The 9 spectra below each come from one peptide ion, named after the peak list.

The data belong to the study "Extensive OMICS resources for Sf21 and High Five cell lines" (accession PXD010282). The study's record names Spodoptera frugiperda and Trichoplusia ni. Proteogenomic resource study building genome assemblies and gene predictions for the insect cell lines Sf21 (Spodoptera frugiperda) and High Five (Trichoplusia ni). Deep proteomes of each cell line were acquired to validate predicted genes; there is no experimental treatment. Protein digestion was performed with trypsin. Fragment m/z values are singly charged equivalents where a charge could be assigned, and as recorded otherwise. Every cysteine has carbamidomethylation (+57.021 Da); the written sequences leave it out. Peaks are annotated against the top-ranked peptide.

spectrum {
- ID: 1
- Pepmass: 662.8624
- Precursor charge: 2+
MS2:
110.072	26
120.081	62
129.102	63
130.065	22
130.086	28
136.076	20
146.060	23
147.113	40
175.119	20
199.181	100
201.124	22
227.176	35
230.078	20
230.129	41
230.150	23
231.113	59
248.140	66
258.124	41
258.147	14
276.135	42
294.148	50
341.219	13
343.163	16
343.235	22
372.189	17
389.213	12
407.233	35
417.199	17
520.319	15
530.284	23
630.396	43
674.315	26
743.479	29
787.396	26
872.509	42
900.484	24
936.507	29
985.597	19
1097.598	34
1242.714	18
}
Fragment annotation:
ion	m/z
y1 +K	147.113
y2 +M[+15.9949]	294.148
y3 +L	407.233
y4 +L	520.319
y8	936.507
b2 +QF	276.135
y1-H2O	129.102
y1-NH3	130.086
y2-CH4SO	230.150
y3-CH4SO	343.235
y8-CH4SO	872.509
y9-CH4SO	985.597
b2-H2O	258.124
b3-NH3	372.189
b6-H2O	674.315
b7-H2O	787.396
b8-H2O	900.484
a2	248.140
int(LL-CO)	199.181
int(IS)	201.124
int(LL)	227.176
int(ISTD)	417.199
immonium F	120.081
What it could be:
#1 QFISTDLLLM[+15.9949]K (confidence 99%)
Elemental formula: C60H101N13O18S
Calculated monoisotopic mass: 1323.7108 Da
Precursor error: -0.4 ppm
Share of listed intensity explained: 66%
Bonds covered: 6 of 10

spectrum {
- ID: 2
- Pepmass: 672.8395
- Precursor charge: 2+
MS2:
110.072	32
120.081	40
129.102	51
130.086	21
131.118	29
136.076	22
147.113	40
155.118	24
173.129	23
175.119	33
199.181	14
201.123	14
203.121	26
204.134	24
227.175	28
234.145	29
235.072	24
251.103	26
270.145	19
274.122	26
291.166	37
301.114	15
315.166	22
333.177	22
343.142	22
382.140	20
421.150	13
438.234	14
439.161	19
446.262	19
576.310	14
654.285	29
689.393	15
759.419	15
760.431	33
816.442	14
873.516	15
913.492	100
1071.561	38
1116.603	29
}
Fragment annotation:
ion	m/z
y1 +R	175.119
y6	759.419
y7 +G	816.442
y8 +P	913.492
y10 +SA	1071.561
b2 +LC	274.122
b3-H2O	343.142
What it could be:
#1 LCSAPGPTLCIR (confidence 90%)
Elemental formula: C56H97N17O17S2
Calculated monoisotopic mass: 1343.6690 Da
Precursor error: -3.4 ppm
Share of listed intensity explained: 23%
Bonds covered: 5 of 11

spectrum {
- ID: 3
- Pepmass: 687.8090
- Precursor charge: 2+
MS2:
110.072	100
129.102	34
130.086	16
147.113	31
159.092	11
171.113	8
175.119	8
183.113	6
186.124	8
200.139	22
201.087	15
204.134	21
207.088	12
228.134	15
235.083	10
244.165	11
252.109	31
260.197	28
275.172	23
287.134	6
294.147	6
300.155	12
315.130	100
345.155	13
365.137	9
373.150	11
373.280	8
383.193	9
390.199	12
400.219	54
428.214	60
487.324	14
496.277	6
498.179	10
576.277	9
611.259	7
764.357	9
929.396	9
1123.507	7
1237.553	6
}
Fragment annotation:
ion	m/z
y1 +K	147.113
y2 +G	204.134
y3 +A	275.172
y4 +D	390.199
y5 +W	576.277
y7 +ST	764.357
y10 +MDI	1123.507
y11 +N	1237.553
b2 +HN	252.109
b4 +MD	498.179
b5 +I	611.259
y1-H2O	129.102
y1-NH3	130.086
y2-H2O	186.124
b2-NH3	235.083
b3-H2O	365.137
int(WDA)	373.150
immonium H	110.072
immonium W	159.092
What it could be:
#1 HNMDISTWDAGK (confidence 99%)
Elemental formula: C58H87N17O20S
Calculated monoisotopic mass: 1373.6034 Da
Precursor error: +0.0 ppm
Share of listed intensity explained: 46%
Bonds covered: 9 of 11

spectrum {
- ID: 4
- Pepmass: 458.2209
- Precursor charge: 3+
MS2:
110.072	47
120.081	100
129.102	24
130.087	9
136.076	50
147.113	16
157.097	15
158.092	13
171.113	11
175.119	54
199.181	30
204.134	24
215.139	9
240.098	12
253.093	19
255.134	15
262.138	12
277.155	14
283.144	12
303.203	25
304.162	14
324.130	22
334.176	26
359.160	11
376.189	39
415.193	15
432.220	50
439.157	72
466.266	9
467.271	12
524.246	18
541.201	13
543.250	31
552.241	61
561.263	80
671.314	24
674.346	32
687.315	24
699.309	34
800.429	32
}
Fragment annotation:
ion	m/z
y1 +R	175.119
y2 +E	304.162
y3 +Q	432.220
y4 +E	561.263
y5 +L	674.346
b3 +DAH	324.130
b4 +D	439.157
b5 +L	552.241
b6 +F	699.309
y1-NH3	158.092
y3-NH3	415.193
y4-H2O	543.250
a5	524.246
a6	671.314
int(HD)	253.093
int(DLF)	376.189
immonium H	110.072
immonium F	120.081
What it could be:
#1 DAHDLFLEQER (confidence 99%)
Elemental formula: C59H89N17O21
Calculated monoisotopic mass: 1371.6419 Da
Precursor error: -0.7 ppm
Share of listed intensity explained: 64%
Bonds covered: 8 of 10

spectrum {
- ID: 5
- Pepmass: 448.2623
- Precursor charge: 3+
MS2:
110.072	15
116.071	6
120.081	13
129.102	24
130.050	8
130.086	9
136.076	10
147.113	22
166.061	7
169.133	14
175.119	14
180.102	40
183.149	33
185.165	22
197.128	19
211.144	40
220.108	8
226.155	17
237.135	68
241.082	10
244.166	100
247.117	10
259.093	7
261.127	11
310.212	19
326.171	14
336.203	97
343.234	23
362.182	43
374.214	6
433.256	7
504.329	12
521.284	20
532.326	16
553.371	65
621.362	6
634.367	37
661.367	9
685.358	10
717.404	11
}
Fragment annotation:
ion	m/z
y1 +K	147.113
y2 +P	244.166
y3 +V	343.234
y5 +PI	553.371
b2 +VH	237.135
b3 +V	336.203
b4 +P	433.256
b5 +V	532.326
b6 +E	661.367
y1-H2O	129.102
y1-NH3	130.086
y2-H2O	226.155
a5	504.329
int(VP-CO)	169.133
int(PI-CO)	183.149
int(VP)	197.128
int(PI)	211.144
int(EE-H2O)	241.082
int(EE)	259.093
int(PIV)	310.212
int(PVE)	326.171
immonium H	110.072
What it could be:
#1 VHVPVEEPIVPK (confidence 99%)
Elemental formula: C63H103N15O17
Calculated monoisotopic mass: 1341.7656 Da
Precursor error: -0.4 ppm
Share of listed intensity explained: 69%
Bonds covered: 9 of 11

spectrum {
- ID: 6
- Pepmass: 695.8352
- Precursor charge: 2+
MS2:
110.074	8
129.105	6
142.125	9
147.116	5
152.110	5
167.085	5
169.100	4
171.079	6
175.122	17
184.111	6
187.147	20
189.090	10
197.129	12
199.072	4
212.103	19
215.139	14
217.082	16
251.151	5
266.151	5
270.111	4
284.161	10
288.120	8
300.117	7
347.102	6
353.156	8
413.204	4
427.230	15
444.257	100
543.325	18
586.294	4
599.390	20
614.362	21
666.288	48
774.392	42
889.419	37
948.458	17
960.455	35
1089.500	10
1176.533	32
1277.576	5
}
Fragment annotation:
ion	m/z
y4	444.257
y5 +V	543.325
y6 +A	614.362
y7 +C	774.392
y8 +D	889.419
y9 +A	960.455
y10 +E	1089.500
y11 +S	1176.533
y12 +T	1277.576
b2 +LT	215.139
y4-NH3	427.230
b2-H2O	197.129
b3-H2O	284.161
b4-H2O	413.204
int(SE-H2O)	199.072
int(SE)	217.082
int(SEA)	288.120
int(ADC)	347.102
What it could be:
#1 LTSEADCAVPTAR (confidence 99%)
Elemental formula: C56H95N17O22S
Calculated monoisotopic mass: 1389.6558 Da
Precursor error: +0.0 ppm
Share of listed intensity explained: 62%
Bonds covered: 9 of 12

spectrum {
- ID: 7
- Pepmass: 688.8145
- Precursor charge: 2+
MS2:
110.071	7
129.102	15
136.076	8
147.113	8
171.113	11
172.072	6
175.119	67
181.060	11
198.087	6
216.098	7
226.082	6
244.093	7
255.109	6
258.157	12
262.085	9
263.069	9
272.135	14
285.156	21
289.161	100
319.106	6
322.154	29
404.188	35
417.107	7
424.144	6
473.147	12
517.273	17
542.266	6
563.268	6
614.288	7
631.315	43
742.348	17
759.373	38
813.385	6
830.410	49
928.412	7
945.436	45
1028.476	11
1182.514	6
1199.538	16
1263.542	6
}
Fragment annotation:
ion	m/z
y1 +R	175.119
y2 +N	289.161
y3 +D	404.188
y4 +I	517.273
y5 +N	631.315
y6 +Q	759.373
y7 +A	830.410
y8 +D	945.436
y11 +GNM[+15.9949]	1263.542
b2 +IG	171.113
b3 +N	285.156
y2-NH3	272.135
y5-NH3	614.288
y6-NH3	742.348
y7-NH3	813.385
y8-NH3	928.412
y9-CH4SO	1028.476
y11-CH4SO	1199.538
int(GN)	172.072
int(NM[+15.9949])	262.085
int(M[+15.9949]D)	263.069
int(GNM[+15.9949])	319.106
What it could be:
#1 IGNM[+15.9949]DAQNIDNR (confidence 99%)
Elemental formula: C53H89N19O22S
Calculated monoisotopic mass: 1375.6150 Da
Precursor error: -0.4 ppm
Share of listed intensity explained: 77%
Bonds covered: 11 of 11

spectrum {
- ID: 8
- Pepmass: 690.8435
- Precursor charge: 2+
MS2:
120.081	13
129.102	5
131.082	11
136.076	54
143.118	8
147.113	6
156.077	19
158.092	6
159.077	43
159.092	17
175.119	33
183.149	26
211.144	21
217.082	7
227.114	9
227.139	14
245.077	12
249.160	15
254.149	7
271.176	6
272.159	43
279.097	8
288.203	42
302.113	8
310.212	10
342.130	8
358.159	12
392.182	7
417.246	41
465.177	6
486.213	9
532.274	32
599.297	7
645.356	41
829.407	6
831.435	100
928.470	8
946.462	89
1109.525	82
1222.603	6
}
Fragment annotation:
ion	m/z
y1 +R	175.119
y2 +L	288.203
y3 +E	417.246
y4 +D	532.274
y5 +I	645.356
y6 +W	831.435
y7 +D	946.462
y8 +Y	1109.525
y9 +L	1222.603
b2 +TG	159.077
b3 +L	272.159
y1-NH3	158.092
y2-NH3	271.176
b3-H2O	254.149
a2	131.082
int(DE-CO)	217.082
int(DE)	245.077
int(YD)	279.097
int(DW)	302.113
int(IDE)	358.159
int(LYD)	392.182
int(YDW)	465.177
immonium Y	136.076
immonium W	159.092
What it could be:
#1 TGLYDWIDELR (confidence 99%)
Elemental formula: C63H93N15O20
Calculated monoisotopic mass: 1379.6721 Da
Precursor error: +0.2 ppm
Share of listed intensity explained: 80%
Bonds covered: 9 of 10

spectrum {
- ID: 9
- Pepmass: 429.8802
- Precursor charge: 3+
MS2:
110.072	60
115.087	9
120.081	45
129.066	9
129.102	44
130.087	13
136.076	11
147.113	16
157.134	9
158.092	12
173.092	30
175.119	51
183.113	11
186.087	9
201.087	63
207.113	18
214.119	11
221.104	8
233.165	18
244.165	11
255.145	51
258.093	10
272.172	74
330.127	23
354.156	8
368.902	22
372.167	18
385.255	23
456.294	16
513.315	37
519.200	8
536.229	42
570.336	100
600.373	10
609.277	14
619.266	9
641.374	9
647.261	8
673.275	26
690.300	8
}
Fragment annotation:
ion	m/z
y1 +R	175.119
y2 +P	272.172
y3 +I	385.255
y4 +A	456.294
y5 +G	513.315
y6 +G	570.336
y7 +A	641.374
b3 +SFH	372.167
b4 +M[+15.9949]	519.200
b5 +Q	647.261
y1-NH3	158.092
y2-NH3	255.145
b3-H2O	354.156
a2	207.113
a5	619.266
int(AG)	129.066
int(AGG)	186.087
immonium H	110.072
immonium F	120.081
What it could be:
#1 SFHM[+15.9949]QAGGAIPR (confidence 99%)
Elemental formula: C55H86N18O16S
Calculated monoisotopic mass: 1286.6190 Da
Precursor error: -0.2 ppm
Share of listed intensity explained: 58%
Bonds covered: 9 of 11